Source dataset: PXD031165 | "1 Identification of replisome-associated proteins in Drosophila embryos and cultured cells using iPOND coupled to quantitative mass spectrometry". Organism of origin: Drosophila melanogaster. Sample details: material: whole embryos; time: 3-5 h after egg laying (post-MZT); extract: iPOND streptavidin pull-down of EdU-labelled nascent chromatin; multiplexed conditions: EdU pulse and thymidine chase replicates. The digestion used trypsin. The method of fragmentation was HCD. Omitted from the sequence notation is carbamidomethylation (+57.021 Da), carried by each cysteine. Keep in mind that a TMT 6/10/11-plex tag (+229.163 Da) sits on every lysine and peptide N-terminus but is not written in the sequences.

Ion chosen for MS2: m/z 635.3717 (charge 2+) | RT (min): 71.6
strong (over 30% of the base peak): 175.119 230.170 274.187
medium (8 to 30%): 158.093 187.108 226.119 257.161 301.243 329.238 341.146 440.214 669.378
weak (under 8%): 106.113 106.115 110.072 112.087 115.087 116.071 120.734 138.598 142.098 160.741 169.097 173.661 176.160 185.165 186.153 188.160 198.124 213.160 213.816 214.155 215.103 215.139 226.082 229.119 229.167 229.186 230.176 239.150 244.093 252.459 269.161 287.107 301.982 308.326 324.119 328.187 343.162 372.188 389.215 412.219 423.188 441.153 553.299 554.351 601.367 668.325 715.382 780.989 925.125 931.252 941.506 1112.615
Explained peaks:
m/z 230.17: cleaved tag
m/z 274.19: y2
m/z 175.12: y1
m/z 301.24: a1
m/z 341.15: internal-PQD
m/z 329.24: b1
m/z 158.09: y1-NH3
m/z 669.38: b4
m/z 226.12: internal-PQ
m/z 440.21: internal-PQDV
m/z 257.16: y2-NH3
m/z 187.11: internal-DV-CO
m/z 601.37: y5
m/z 941.51: y8
m/z 244.09: internal-QD
m/z 215.10: internal-DV
m/z 372.19: y3-NH3
m/z 198.12: internal-PQ-CO
m/z 185.17: internal-VI-CO
m/z 112.09: imm R-NH3
m/z 229.12: internal-ID
m/z 343.16: internal-QDV
m/z 668.33: internal-PQDVID
m/z 328.19: internal-DVI
m/z 554.35: b3
m/z 389.22: y3
m/z 553.30: internal-PQDVI
m/z 213.16: internal-VI
Call: VPQDVIDVR - 0.99
Elemental formula: C53[13C]4H97N14[15N]O17
Theoretical neutral mass: 1268.7291 Da
Precursor mass error: -0.2 ppm
Share of listed intensity explained: 79%
Bonds covered: 6 of 8
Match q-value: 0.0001
Source protein: DNA-directed RNA polymerase I subunit RPA2 (Polr1B, P20028)
Protein positions: 85-93
Species: Drosophila melanogaster
Residues whose order the peaks leave open: P2-Q3, V5-I6